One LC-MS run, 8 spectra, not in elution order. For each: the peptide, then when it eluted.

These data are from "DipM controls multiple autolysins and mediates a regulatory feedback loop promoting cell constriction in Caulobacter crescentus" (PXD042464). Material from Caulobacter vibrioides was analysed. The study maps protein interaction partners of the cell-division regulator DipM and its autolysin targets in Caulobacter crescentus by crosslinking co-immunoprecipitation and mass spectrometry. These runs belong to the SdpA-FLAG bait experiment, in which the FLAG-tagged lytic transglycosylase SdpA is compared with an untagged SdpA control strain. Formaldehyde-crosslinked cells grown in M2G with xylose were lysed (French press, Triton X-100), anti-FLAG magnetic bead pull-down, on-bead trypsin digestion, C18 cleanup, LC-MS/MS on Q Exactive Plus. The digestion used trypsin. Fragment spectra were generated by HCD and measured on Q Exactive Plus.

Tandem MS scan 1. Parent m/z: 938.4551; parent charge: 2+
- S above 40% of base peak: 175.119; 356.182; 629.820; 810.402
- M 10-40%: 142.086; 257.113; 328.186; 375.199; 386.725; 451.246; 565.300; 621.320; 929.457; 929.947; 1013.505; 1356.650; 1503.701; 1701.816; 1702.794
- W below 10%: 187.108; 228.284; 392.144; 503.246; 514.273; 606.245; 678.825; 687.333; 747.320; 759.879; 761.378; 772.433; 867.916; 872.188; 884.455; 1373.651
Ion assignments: [(175.119, "y1 +R"), (375.199, "y3 +AE"), (772.433, "y6 +QLR"), (451.246, "y7++ +E"), (565.300, "y9++ +VE"), (629.820, "y10++ +E"), (1373.651, "y11 +D"), (687.333, "y11++"), (810.402, "y13++ +VF"), (867.916, "y14++ +D"), (142.086, "b1 +[Acetyl]-V"), (257.113, "b2 +D"), (356.182, "b3 +V"), (503.246, "b4 +F"), (747.320, "b6 +DE"), (1701.816, "b14"), (514.273, "y4-NH3"), (884.455, "y7-NH3"), (1013.505, "y8-NH3"), (1356.650, "y11-NH3"), (678.825, "y11-NH3++"), (1503.701, "y12-NH3"), (328.186, "a3"), (929.457, "parent-H2O++"), (929.947, "parent-NH3++"), (392.144, "int. FDE")]
Candidate peptides:
- [Acetyl]-VDVFDEVEEQLRAER (confidence 99%)
Elution time: 75.1 minutes

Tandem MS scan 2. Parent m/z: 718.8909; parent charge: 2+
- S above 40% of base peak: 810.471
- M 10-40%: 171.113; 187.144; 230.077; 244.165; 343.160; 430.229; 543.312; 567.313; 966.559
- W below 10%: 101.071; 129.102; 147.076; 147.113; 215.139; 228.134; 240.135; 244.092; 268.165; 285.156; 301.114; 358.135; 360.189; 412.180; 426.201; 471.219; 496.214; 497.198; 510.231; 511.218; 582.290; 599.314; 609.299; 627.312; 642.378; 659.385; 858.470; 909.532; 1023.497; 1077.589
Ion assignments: [(147.113, "y1 +K"), (244.165, "y2 +P"), (430.229, "y4 +GE"), (543.312, "y5 +I"), (642.378, "y6 +V"), (810.471, "y8 +PA"), (909.532, "y9 +V"), (966.559, "y10 +G"), (171.113, "b2 +LG"), (228.134, "b3 +G"), (343.160, "b4 +D"), (471.219, "b5 +Q"), (627.312, "b7 +GV"), (129.102, "y1-H2O"), (1077.589, "y11-NH3"), (510.231, "b6-H2O"), (511.218, "b6-NH3"), (609.299, "b7-H2O"), (599.314, "a7"), (230.077, "int. GGD"), (244.092, "int. DQ"), (268.165, "int. VPA"), (285.156, "int. QGV"), (301.114, "int. GDQ"), (358.135, "int. GGDQ"), (567.313, "int. PAVIGE"), (101.071, "imm(Q)")]
Candidate peptides:
- LGGDQGVPAVIGEPK (confidence 99%)
Elution time: 34.8 minutes

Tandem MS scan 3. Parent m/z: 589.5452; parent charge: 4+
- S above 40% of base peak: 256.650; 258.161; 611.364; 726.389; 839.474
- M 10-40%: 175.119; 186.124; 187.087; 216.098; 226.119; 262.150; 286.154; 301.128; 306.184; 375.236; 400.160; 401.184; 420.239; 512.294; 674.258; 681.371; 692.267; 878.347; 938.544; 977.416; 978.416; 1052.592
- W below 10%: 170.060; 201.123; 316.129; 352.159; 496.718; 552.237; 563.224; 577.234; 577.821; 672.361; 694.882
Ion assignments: [(175.119, "y1 +R"), (262.150, "y2 +S"), (375.236, "y3 +I"), (512.294, "y4 +H"), (256.650, "y4++"), (611.364, "y5 +V"), (306.184, "y5++"), (726.389, "y6 +D"), (839.474, "y7 +I"), (420.239, "y7++"), (938.544, "y8 +V"), (1052.592, "y9 +N"), (286.154, "b2 +VW"), (977.416, "b7"), (681.371, "y12-NH3++"), (258.161, "a2"), (201.123, "int. IS"), (216.098, "int. TN"), (226.119, "int. PQ"), (301.128, "int. YH"), (316.129, "int. WE"), (352.159, "int. DVH"), (400.160, "int. HFD"), (563.224, "int. YHFD")]
Candidate peptides:
- VWEYHFDPQTNVIDVHISR (confidence 99%)
Elution time: 49.4 minutes

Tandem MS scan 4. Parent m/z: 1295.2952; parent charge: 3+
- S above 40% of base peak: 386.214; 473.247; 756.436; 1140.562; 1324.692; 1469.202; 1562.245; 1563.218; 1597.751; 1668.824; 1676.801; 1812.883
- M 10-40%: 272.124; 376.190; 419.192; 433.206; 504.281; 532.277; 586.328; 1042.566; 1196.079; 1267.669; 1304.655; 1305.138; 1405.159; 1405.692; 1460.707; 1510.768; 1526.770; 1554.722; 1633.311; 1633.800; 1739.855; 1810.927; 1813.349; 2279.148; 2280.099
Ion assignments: [(386.214, "y4"), (473.247, "y5 +S"), (586.328, "y6 +I"), (756.436, "y8 +GL"), (1042.566, "y11 +SAQ"), (1267.669, "y13 +PQ"), (1324.692, "y14 +G"), (1510.768, "y15 +W"), (1668.824, "y17 +GT"), (1739.855, "y18 +A"), (1810.927, "y19 +A"), (2279.148, "y23"), (1304.655, "y26++ +SIE"), (1469.202, "y29++ +EEA"), (1562.245, "y30++ +W"), (1597.751, "y31++ +A"), (1633.311, "y32++ +A"), (1676.801, "y33++ +S"), (376.190, "b3 +FID"), (433.206, "b4 +G"), (532.277, "b5 +V"), (1196.079, "y24-NH3++"), (1460.707, "y29-NH3++"), (504.281, "a5"), (272.124, "int. DGV"), (1633.800, "y32++ iso1")]
Candidate peptides:
- FIDGVSAAWEEASIEPAHYAAGTWGPQSAQGLISPGGR (confidence 99%)
Elution time: 65.2 minutes

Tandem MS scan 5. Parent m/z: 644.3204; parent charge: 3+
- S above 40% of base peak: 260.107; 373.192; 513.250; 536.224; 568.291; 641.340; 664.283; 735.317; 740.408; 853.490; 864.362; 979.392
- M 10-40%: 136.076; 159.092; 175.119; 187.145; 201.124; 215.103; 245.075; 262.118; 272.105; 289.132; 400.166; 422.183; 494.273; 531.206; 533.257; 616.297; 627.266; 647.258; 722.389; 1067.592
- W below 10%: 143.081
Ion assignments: [(175.119, "y1 +R"), (422.183, "y3 +C[Carbamidomethyl]S"), (536.224, "y4 +N"), (664.283, "y5 +Q"), (735.317, "y6 +A"), (864.362, "y7 +E"), (979.392, "y8 +D"), (494.273, "b5"), (641.340, "b6 +F"), (740.408, "b7 +V"), (853.490, "b8 +I"), (1067.592, "b10 +VD"), (647.258, "y5-NH3"), (187.145, "a2"), (215.103, "int. VD"), (245.075, "int. DE")]
Candidate peptides:
- TLAHAFVIVDEAQNC[Carbamidomethyl]SR (confidence 99%)
Elution time: 39.2 minutes

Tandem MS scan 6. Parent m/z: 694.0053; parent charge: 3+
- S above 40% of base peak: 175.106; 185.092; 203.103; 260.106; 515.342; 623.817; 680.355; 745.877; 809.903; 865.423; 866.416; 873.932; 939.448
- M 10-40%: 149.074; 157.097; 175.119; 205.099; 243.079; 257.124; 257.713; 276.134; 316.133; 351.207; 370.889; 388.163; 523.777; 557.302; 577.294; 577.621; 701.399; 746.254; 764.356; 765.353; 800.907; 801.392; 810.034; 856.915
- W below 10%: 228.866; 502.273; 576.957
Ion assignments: [(175.119, "y1 +R"), (515.342, "y4 +IAR"), (701.399, "y6 +AD"), (351.207, "y6++"), (523.777, "y9++ +MVD"), (623.817, "y11++ +AE"), (680.355, "y12++ +I"), (745.877, "y13++ +M"), (809.903, "y14++ +Q"), (873.932, "y15++ +Q"), (939.448, "y16++ +M"), (203.103, "b2 +TT"), (800.907, "y14-H2O++"), (801.392, "y14-NH3++"), (865.423, "y15-NH3++"), (185.092, "b2-H2O"), (316.133, "b3-H2O"), (175.106, "a2"), (257.124, "int. QQ"), (260.106, "int. MQ"), (388.163, "int. MQQ")]
Candidate peptides:
- TTMQQMIAEMVDADIARR (confidence 99%)
Elution time: 70.8 minutes

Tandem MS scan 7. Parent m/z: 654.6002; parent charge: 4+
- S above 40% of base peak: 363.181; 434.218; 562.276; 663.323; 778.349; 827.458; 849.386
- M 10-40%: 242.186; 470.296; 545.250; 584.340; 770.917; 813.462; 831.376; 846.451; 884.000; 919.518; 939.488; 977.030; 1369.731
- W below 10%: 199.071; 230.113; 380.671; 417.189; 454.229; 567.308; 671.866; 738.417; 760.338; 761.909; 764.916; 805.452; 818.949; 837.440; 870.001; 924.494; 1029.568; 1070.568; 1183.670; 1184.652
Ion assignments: [(363.181, "y3 +GMR"), (434.218, "y4 +A"), (562.276, "y5 +Q"), (663.323, "y6 +T"), (778.349, "y7 +D"), (849.386, "y8 +A"), (764.916, "y14++"), (846.451, "y15++ +Y"), (939.488, "y16++ +W"), (242.186, "b2 +IK"), (470.296, "b4 +LD"), (584.340, "b5 +N"), (738.417, "b7 +PG"), (924.494, "b8 +W"), (671.866, "b11++ +YVR"), (770.917, "b13++ +PT"), (827.458, "b14++ +L"), (884.000, "b15++ +I"), (919.518, "b16++ +A"), (977.030, "b17++ +D"), (417.189, "y4-NH3"), (545.250, "y5-NH3"), (760.338, "y7-H2O"), (380.671, "y7-H2O++"), (831.376, "y8-H2O"), (837.440, "y15-H2O++"), (567.308, "b5-NH3"), (761.909, "b13-H2O++"), (818.949, "b14-NH3++"), (230.113, "int. TQ")]
Candidate peptides:
- IKLDNPGWYVRPTLIADTQAGMR (confidence 99%)
Elution time: 51.9 minutes

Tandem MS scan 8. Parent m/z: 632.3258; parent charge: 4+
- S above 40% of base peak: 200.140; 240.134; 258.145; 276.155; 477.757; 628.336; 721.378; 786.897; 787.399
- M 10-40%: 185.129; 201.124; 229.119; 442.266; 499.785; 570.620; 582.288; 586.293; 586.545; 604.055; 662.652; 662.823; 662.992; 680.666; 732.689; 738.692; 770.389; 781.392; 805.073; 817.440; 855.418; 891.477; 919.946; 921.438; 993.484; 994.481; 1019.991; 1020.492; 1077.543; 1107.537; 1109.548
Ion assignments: [(276.155, "y2 +EK"), (499.785, "y9++"), (628.336, "y12++ +AGE"), (721.378, "y13++ +W"), (786.897, "y14++ +M"), (855.418, "y15++ +H"), (570.620, "y15+++"), (993.484, "y17++ +FE"), (662.652, "y17+++"), (1107.537, "y19++ +EV"), (738.692, "y19+++"), (781.392, "y20+++ +K"), (586.293, "y20++++"), (805.073, "y21+++ +A"), (604.055, "y21++++"), (185.129, "b2 +IA"), (442.266, "b4 +KE"), (817.440, "b7 +VFE"), (477.757, "b8++ +H"), (919.946, "b16++"), (1019.991, "b18++ +AE"), (258.145, "y2-H2O"), (662.823, "b11-H2O++"), (200.140, "int. AK"), (201.124, "int. EV-CO"), (229.119, "int. EV"), (586.545, "y20++++ iso1"), (787.399, "y14++ iso1"), (1020.492, "b18++ iso1")]
Candidate peptides:
- IAKEVFEHMWAGEGRPAEIVEK (confidence 99%)
Elution time: 39.7 minutes